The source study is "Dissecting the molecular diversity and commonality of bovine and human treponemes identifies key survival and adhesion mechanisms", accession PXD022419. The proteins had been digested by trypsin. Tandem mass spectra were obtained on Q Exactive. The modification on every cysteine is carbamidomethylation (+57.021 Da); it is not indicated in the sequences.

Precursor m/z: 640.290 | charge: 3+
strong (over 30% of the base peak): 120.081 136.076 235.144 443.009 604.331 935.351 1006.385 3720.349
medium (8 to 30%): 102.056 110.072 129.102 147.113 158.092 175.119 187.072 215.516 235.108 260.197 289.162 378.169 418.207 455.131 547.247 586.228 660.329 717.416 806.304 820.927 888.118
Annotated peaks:
102.06: Imm-E
120.08: Imm-F
136.08: Imm-Y
158.09: y1-NH3
175.12: y1
235.14: a2
289.16: y2
378.17: b3
418.21: y3
547.25: y4
660.33: y5
Possible peptides:
* VYDFFNDTEQLEENR	0.90
Mods: none; Theoretical neutral mass: 1917.8381 Da; Matched intensity: 46%; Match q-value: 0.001; From protein: Lipoprotein (HMPREF9195_00358, A0AA87NT64); Protein positions: 188-202; Order taken from the database: V1-D3, F4-Q10
Probable co-eluting peptide: DADHFGYEAVVLGTGELK/3 at m/z 640.99, with y1 147.11, b2 187.07, y2 260.20, b5 586.23, y6 604.33, y7 717.42, b8 935.35, b9 1006.39